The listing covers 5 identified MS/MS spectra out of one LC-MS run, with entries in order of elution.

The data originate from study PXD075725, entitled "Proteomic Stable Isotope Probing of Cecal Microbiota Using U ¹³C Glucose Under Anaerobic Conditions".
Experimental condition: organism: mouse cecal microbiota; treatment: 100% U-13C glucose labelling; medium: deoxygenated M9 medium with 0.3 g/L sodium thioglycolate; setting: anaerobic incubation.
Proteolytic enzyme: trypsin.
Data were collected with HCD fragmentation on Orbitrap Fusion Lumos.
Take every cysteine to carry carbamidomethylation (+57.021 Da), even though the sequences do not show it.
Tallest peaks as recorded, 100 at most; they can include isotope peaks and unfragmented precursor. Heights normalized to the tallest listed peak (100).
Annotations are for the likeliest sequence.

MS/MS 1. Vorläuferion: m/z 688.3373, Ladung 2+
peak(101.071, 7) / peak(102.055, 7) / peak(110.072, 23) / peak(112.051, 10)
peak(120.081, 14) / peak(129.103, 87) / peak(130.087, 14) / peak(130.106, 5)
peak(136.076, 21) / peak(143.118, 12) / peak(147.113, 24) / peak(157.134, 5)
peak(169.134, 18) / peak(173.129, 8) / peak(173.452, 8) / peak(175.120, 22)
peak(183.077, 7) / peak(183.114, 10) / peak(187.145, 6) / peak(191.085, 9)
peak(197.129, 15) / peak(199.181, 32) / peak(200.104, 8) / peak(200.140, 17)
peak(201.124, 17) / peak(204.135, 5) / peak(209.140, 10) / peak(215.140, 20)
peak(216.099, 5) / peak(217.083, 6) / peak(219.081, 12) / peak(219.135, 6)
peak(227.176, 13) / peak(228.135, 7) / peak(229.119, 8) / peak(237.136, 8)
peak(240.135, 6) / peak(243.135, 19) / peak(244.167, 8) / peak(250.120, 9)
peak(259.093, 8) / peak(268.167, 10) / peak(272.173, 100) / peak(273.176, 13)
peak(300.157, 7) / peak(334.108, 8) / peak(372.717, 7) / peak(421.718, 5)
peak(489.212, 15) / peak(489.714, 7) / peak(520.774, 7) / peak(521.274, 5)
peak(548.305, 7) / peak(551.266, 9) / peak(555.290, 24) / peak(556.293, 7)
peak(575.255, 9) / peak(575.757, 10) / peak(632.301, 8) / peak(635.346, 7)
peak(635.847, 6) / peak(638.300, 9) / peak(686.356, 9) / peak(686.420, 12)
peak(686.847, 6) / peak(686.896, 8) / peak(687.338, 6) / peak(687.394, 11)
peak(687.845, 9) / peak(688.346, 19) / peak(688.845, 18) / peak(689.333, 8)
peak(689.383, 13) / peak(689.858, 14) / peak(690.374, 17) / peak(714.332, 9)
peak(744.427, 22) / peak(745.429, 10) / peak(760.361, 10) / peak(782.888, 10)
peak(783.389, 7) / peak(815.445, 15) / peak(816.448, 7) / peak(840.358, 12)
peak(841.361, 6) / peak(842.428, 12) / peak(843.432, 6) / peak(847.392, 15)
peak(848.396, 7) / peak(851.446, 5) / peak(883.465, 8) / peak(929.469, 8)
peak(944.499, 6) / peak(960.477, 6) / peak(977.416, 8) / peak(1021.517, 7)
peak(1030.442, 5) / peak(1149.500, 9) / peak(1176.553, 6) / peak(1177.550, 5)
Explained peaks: 147.113 y1, 551.266 y4, 638.300 y5, 840.358 y7, 977.416 y8, 489.212 y8^2+, 1149.500 y10, 575.255 y10^2+, 227.176 b2, 129.103 y1-H2O, 130.087 y1-NH3, 1030.442 y9-H2O, 199.181 a2, 110.072 immonium H, 120.081 immonium F, 130.106 y1-H2O iso1, 489.714 y8^2+ iso1, 575.757 y10^2+ iso1, 841.361 y7 iso1
Top candidate: IITAHSDSPCFK
Chance of being right: 99%
Alternatives: none
Error: -0.1 ppm
Intensity explained: 26%
Order not fixed by the main ion series: T3-A4, S6-D7, P9-F11

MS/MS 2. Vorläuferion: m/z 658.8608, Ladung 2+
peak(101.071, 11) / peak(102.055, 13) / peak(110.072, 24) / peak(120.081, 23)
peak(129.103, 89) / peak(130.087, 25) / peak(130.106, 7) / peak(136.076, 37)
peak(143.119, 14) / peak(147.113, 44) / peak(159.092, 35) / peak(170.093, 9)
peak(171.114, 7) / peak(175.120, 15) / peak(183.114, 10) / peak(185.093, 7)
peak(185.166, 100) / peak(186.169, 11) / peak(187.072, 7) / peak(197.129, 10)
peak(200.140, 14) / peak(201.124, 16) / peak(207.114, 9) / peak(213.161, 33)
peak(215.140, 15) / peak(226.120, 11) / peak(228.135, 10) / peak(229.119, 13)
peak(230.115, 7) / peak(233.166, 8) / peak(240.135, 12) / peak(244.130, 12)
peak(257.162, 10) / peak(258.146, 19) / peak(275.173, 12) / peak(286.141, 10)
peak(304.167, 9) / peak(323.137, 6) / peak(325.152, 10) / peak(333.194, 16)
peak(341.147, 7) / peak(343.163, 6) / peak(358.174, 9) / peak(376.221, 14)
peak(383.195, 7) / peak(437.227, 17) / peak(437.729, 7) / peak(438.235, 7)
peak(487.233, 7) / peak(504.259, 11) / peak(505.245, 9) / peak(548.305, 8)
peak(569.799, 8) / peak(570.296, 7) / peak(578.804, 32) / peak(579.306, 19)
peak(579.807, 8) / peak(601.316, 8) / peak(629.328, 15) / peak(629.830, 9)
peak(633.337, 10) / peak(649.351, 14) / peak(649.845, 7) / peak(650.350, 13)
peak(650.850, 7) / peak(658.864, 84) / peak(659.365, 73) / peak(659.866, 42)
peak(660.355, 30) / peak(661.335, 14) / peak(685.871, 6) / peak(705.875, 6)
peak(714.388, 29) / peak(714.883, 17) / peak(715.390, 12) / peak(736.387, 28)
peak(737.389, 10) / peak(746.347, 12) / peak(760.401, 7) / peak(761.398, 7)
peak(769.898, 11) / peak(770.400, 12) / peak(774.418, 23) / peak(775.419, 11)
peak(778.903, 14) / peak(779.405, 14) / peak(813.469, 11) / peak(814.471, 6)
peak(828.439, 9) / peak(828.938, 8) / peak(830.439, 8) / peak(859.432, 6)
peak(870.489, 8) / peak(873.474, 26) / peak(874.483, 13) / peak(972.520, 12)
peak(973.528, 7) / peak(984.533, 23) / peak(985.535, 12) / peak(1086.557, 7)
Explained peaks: 147.113 y1, 333.194 y2, 504.259 y4, 601.316 b5, 813.469 b7, 870.489 b8, 984.533 b9, 129.103 y1-H2O, 130.087 y1-NH3, 487.233 y4-NH3, 658.864 precursor^2+, 102.055 immonium E, 159.092 immonium W, 130.106 y1-H2O iso1, 659.365 precursor^2+ iso1, 659.866 precursor^2+ iso2, 814.471 b7 iso1, 985.535 b9 iso1
Top candidate: MREAIIVGNWK
Chance of being right: 99%
Alternatives: none
Error: -0.0 ppm
Intensity explained: 31%
Order not fixed by the main ion series: M1-I5, I6-V7

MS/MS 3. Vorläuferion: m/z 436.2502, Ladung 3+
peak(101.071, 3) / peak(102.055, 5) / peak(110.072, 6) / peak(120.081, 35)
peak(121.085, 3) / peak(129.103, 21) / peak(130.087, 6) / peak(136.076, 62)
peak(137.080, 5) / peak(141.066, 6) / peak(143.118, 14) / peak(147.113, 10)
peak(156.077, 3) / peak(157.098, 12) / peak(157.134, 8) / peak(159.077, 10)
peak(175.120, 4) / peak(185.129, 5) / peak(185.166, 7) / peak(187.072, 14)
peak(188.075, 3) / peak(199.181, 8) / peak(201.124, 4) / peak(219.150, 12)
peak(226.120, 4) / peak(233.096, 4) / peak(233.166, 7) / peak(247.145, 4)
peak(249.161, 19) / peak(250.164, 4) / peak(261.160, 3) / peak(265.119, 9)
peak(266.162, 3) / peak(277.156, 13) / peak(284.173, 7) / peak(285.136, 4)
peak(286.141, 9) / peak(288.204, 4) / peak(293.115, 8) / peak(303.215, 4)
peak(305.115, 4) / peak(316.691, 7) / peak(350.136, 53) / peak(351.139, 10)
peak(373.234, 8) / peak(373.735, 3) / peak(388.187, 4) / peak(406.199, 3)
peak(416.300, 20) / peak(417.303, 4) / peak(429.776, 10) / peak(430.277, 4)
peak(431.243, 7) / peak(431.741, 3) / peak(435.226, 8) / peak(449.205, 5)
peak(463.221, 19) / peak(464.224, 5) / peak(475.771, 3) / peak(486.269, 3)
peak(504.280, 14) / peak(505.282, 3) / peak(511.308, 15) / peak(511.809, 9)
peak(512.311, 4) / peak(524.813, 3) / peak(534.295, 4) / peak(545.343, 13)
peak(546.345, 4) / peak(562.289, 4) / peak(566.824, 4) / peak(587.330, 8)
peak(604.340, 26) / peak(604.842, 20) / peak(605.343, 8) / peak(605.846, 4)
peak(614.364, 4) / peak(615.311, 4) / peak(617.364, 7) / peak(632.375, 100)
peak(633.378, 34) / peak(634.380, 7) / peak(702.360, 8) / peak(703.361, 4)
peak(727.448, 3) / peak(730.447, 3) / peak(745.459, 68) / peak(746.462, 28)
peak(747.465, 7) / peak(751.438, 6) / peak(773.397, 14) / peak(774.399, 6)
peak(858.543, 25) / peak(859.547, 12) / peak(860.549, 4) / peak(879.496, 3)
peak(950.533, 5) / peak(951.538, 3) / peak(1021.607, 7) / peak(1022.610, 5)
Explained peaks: 147.113 y1, 303.215 y2, 416.300 y3, 545.343 y4, 632.375 y5, 316.691 y5^2+, 745.459 y6, 373.234 y6^2+, 858.543 y7, 429.776 y7^2+, 1021.607 y8, 511.308 y8^2+, 604.340 y10^2+, 157.098 b2, 286.141 b3, 449.205 b4, 562.289 b5, 130.087 y1-NH3, 614.364 y5-H2O, 727.448 y6-H2O, 566.824 y9-H2O^2+, 129.103 a2, 534.295 a5, 159.077 internal-GE-CO, 187.072 internal-GE, 201.124 internal-IS, 249.161 internal-YL-CO, 265.119 internal-EY-CO, 277.156 internal-YL, 293.115 internal-EY, 350.136 internal-GEY, 388.187 internal-EYL-H2O, 406.199 internal-EYL, 463.221 internal-GEYL, 486.269 internal-SELR, 102.055 immonium E, 136.076 immonium Y, 137.080 immonium Y iso1, 188.075 internal-GE iso1, 250.164 internal-YL-CO iso1, 351.139 internal-GEY iso1, 373.735 y6^2+ iso1, 417.303 y3 iso1, 430.277 y7^2+ iso1, 464.224 internal-GEYL iso1, 511.809 y8^2+ iso1, 512.311 y8^2+ iso2, 546.345 y4 iso1, 604.842 y10^2+ iso1, 605.343 y10^2+ iso2, 605.846 y10^2+ iso3, 633.378 y5 iso1, 634.380 y5 iso2, 746.462 y6 iso1, 747.465 y6 iso2, 859.547 y7 iso1, 860.549 y7 iso2, 1022.610 y8 iso1
Top candidate: VGEYLISELRK
Chance of being right: 99%
Alternatives: none
Error: -0.4 ppm
Intensity explained: 74%
Order not fixed by the main ion series: none

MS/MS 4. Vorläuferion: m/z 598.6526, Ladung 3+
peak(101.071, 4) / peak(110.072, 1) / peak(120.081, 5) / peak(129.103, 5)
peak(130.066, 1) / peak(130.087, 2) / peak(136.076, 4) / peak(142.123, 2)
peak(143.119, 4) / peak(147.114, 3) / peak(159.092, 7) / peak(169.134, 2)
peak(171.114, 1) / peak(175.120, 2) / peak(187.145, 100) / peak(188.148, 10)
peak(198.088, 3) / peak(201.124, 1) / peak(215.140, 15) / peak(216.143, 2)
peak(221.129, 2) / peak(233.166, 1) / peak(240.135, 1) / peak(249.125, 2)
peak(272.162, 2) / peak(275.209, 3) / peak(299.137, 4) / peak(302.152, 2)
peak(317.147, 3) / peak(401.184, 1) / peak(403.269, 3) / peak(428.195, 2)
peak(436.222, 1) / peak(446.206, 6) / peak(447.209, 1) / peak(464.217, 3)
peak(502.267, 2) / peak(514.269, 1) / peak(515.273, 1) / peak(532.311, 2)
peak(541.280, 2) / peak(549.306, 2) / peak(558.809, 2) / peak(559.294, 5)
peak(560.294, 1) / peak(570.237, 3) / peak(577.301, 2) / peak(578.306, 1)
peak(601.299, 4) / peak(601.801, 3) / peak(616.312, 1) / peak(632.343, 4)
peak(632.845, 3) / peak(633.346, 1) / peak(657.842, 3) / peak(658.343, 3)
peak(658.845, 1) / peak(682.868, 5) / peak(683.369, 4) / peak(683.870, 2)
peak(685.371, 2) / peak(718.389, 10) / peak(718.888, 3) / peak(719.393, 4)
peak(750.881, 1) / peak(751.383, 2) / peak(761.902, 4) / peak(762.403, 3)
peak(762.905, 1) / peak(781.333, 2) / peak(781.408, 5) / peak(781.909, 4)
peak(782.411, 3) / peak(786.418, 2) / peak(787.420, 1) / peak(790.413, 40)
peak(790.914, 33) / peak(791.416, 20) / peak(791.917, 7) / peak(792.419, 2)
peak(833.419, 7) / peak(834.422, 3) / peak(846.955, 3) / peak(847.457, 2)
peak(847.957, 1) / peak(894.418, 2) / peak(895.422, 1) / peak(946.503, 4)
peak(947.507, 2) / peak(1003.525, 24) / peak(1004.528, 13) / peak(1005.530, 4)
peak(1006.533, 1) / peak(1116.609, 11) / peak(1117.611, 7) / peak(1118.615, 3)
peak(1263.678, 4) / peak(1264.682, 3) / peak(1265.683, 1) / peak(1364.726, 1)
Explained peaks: 147.114 y1, 275.209 y2, 403.269 y3, 532.311 y4, 718.389 y5, 833.419 y6, 946.503 y7, 1003.525 y8, 502.267 y8^2+, 1116.609 y9, 558.809 y9^2+, 1263.678 y10, 632.343 y10^2+, 1364.726 y11, 682.868 y11^2+, 761.902 y13^2+, 790.413 y14^2+, 846.955 y15^2+, 215.140 b2, 272.162 b3, 129.103 y1-H2O, 130.087 y1-NH3, 781.408 y14-H2O^2+, 187.145 a2, 143.119 internal-LG-CO, 171.114 internal-LG, 221.129 internal-TF-CO, 249.125 internal-TF, 317.147 internal-GSAT, 101.071 immonium Q, 120.081 immonium F, 159.092 immonium W, 188.148 a2 iso1, 216.143 b2 iso1, 632.845 y10^2+ iso1, 633.346 y10^2+ iso2, 683.369 y11^2+ iso1, 683.870 y11^2+ iso2, 719.393 y5 iso1, 762.403 y13^2+ iso1, 762.905 y13^2+ iso2, 781.909 y14-H2O^2+ iso1, 782.411 y14-H2O^2+ iso2, 790.914 y14^2+ iso1, 791.416 y14^2+ iso2, 791.917 y14^2+ iso3, 834.422 y6 iso1, 847.457 y15^2+ iso1, 847.957 y15^2+ iso2, 947.507 y7 iso1, 1004.528 y8 iso1, 1005.530 y8 iso2, 1006.533 y8 iso3, 1117.611 y9 iso1, 1118.615 y9 iso2, 1264.682 y10 iso1, 1265.683 y10 iso2
Top candidate: TLGSATFLGLDWEQKK
Chance of being right: 99%
Alternatives: none
Error: +0.0 ppm
Intensity explained: 83%
Order not fixed by the main ion series: S4-A5
Likely also present: SMHDVPNIWLGDDKTFYVTR, 4+, precursor 599.29. Ions: 175.120 y1, 570.237 b5, 685.371 y5, 781.333 b7, 786.418 y6, 894.418 b8

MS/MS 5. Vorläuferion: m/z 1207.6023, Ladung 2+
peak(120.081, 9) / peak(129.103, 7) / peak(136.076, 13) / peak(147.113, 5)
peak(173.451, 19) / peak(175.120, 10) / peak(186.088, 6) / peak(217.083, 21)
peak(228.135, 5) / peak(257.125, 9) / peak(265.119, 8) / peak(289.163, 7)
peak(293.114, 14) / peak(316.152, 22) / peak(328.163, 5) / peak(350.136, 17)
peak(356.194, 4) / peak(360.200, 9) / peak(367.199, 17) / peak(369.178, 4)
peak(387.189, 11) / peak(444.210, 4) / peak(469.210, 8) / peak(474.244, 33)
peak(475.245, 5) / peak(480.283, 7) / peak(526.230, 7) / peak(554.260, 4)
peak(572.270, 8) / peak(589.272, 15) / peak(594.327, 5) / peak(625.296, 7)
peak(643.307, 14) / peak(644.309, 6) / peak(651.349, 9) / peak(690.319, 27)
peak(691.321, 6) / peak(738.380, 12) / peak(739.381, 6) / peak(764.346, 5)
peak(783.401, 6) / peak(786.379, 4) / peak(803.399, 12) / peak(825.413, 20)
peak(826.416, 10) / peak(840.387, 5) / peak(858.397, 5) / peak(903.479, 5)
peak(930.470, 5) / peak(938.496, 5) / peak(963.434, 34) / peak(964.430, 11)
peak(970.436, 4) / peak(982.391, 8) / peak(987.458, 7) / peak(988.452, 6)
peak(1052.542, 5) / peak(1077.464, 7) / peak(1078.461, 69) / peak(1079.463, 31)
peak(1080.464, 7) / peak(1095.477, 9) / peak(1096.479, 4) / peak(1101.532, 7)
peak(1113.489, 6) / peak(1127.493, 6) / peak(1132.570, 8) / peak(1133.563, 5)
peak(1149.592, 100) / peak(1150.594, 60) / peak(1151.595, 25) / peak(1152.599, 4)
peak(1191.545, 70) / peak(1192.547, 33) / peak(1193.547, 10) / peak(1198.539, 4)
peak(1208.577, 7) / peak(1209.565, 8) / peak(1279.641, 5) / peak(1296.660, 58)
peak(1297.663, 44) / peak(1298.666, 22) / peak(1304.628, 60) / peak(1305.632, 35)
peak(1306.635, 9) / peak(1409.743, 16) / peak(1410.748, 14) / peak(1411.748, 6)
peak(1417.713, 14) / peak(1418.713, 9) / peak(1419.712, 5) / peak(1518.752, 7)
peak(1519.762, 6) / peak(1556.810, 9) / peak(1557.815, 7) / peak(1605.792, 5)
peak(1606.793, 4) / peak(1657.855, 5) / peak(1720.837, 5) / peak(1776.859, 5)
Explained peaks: 147.113 y1, 367.199 y3, 480.283 y4, 594.327 y5, 651.349 y6, 738.380 y7, 825.413 y8, 938.496 y9, 1052.542 y10, 1149.592 y11, 1296.660 y12, 1409.743 y13, 1556.810 y14, 1657.855 y15, 217.083 b2, 316.152 b3, 387.189 b4, 444.210 b5, 572.270 b6, 643.307 b7, 858.397 b9, 129.103 y1-H2O, 1132.570 y11-NH3, 1279.641 y12-NH3, 369.178 b4-H2O, 554.260 b6-H2O, 625.296 b7-H2O, 840.387 b9-H2O, 987.458 b10-H2O, 1101.532 b11-NH3, 186.088 internal-GQ, 228.135 internal-NL, 257.125 internal-AGQ, 328.163 internal-AGQA, 356.194 internal-VAGQ, 120.081 immonium F, 136.076 immonium Y, 644.309 b7 iso1, 739.381 y7 iso1, 826.416 y8 iso1, 1133.563 y11-NH3 iso1, 1150.594 y11 iso1, 1151.595 y11 iso2, 1152.599 y11 iso3, 1297.663 y12 iso1, 1298.666 y12 iso2, 1410.748 y13 iso1, 1411.748 y13 iso2, 1557.815 y14 iso1
Top candidate: SEVAGQANTFIFPNLSSGNIGYK
Chance of being right: 99%
Alternatives: none
Error: -0.6 ppm
Intensity explained: 48%
Order not fixed by the main ion series: S1-E2, G21-Y22